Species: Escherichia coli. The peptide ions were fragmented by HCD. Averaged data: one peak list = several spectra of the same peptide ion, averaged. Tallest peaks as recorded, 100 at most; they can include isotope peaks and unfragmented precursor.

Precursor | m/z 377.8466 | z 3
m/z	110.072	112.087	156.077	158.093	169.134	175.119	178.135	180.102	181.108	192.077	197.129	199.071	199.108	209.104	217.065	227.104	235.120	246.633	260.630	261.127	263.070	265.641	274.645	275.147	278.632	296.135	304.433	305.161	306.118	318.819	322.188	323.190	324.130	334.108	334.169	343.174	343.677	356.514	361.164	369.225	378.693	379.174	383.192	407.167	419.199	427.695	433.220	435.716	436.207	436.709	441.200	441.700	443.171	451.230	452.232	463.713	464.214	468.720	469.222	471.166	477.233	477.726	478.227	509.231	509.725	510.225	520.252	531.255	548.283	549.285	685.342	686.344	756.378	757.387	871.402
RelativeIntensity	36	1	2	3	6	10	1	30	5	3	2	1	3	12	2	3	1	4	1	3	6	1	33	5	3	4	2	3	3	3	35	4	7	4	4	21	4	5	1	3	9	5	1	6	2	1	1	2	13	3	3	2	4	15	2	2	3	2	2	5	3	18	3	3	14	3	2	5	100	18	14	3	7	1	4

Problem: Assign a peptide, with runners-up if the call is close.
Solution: LM(+15.99)N(+0.98)AHPEFR
Chance of being right: 99%
Alternative assignments: none in contention

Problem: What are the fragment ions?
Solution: 175.12 (y1), 322.19 (y2), 451.23 (y3), 548.28 (y4), 274.65 (y4²⁺), 685.34 (y5), 343.17 (y5²⁺), 756.38 (y6), 871.40 (y7), 436.21 (y7²⁺), 509.73 (y8²⁺), 261.13 (b2), 158.09 (y1-NH3), 305.16 (y2-NH3), 433.22 (y3-H2O), 531.26 (y4-NH3), 265.64 (y4-H2O²⁺), 334.17 (y5-H2O²⁺), 427.70 (y7-NH3²⁺), 477.73 (y8-CH4SO²⁺), 197.13 (b2-CH4SO), 383.19 (b4-CH4SO), 520.25 (b5-CH4SO), 356.51 (precursor-CH4SO³⁺), 181.11 (internal AH-CO), 199.11 (internal PE-CO), 209.10 (internal AH), 227.10 (internal PE), 235.12 (internal HP), 263.07 (internal M(+15.99)N(+0.98)), 324.13 (internal N(+0.98)AH), 334.11 (internal M(+15.99)N(+0.98)A), 471.17 (internal M(+15.99)N(+0.98)AH), 110.07 (imm. H), 112.09 (imm. R-NH3), 275.15 (y4²⁺ M+1), 323.19 (y2 M+1), 343.68 (y5²⁺ M+1), 436.71 (y7²⁺ M+1), 452.23 (y3 M+1), 478.23 (y8-CH4SO²⁺ M+1), 510.23 (y8²⁺ M+1), 549.29 (y4 M+1), 686.34 (y5 M+1), 757.39 (y6 M+1)

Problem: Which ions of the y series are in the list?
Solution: y1, y2, y3, y4, y5, y6, y7 and y8.

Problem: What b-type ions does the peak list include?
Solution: b2.